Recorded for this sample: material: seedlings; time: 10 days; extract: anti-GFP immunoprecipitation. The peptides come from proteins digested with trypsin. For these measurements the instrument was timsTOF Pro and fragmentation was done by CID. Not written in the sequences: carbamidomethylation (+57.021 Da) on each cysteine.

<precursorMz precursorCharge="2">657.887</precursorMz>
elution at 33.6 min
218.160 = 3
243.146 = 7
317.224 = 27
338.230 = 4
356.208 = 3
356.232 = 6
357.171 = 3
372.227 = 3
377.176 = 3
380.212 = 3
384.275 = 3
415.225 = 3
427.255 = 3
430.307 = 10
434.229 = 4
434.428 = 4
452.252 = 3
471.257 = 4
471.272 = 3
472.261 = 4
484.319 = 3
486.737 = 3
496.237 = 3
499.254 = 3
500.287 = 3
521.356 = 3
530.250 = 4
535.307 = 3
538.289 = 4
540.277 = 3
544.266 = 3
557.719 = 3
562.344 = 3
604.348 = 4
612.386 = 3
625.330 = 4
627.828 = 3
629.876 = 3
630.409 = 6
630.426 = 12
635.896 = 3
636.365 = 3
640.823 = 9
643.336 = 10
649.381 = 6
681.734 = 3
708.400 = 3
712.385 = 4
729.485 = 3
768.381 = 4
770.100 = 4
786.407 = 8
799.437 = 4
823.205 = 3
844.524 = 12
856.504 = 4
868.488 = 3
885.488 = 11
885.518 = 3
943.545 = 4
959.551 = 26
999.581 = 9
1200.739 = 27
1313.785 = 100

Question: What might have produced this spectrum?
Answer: GGKLDDVTVIVAK
Certainty: 0.99

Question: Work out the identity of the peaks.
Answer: 317.224 = y3 | 430.307 = y4 | 630.426 = y6 | 729.485 = y7 | 844.524 = y8 | 959.551 = y9 | 1200.739 = y11 | 243.146 = b3 | 356.232 = b4 | 471.257 = b5 | 786.407 = b8 | 885.488 = b9 | 471.272 = y9-18(2+) | 768.381 = b8-18 | 434.229 = b9-18(2+) | 649.381 = parent-17(2+) | 415.225 = internal-DVTV

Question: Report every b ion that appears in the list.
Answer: b3, b4, b5, b8 and b9.

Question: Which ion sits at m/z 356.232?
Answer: At m/z 356.232: b4, corresponding to the first 4 residues (GGKL), charge 1+.

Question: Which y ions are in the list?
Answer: y3, y4, y6, y7, y8, y9 and y11.

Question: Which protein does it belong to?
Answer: Probable protein phosphatase 2C 26 (At2g30170, O64730), residues 282 to 294 (shared; other genes: 2).